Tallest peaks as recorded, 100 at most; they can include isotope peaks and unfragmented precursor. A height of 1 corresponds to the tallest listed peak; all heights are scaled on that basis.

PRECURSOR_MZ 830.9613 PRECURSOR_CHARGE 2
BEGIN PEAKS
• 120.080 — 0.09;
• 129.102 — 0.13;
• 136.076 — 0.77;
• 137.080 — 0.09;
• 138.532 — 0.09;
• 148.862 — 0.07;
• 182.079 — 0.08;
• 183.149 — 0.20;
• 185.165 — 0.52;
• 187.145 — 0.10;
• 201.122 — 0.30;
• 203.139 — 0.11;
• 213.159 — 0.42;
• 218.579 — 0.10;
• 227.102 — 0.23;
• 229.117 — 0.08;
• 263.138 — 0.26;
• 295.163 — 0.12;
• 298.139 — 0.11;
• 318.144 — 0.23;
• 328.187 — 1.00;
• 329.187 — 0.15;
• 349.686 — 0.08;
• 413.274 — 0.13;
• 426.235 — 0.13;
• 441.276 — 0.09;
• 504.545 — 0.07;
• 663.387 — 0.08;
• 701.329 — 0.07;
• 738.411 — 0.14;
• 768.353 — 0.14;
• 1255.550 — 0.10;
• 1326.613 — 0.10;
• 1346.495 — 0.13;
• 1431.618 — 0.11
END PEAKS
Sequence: IVDIPEAKALGASTLY
Est. probability: 75%
Could also be: another sequence or form (prob. 25%)
Neutral mass: 1659.908 Da
What each peak is:
328.187  b3+
136.076  Y immonium
185.165  a2+
213.159  b2+
201.122  DI-CO internal
227.102  PE internal
329.187  b3+ M+1
738.411  b7+
413.274  a4+
426.235  PEAK internal
295.163  y2+
298.139  PEA internal
137.080  Y immonium M+1
441.276  b4+
182.079  y1+
229.117  DI internal

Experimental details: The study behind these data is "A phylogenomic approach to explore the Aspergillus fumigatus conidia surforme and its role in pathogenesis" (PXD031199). Sample details: material: conidial surface peptides (trypsin shaving); medium: potato dextrose agar. The proteins were cleaved with trypsin. Instrument used: Q Exactive HF.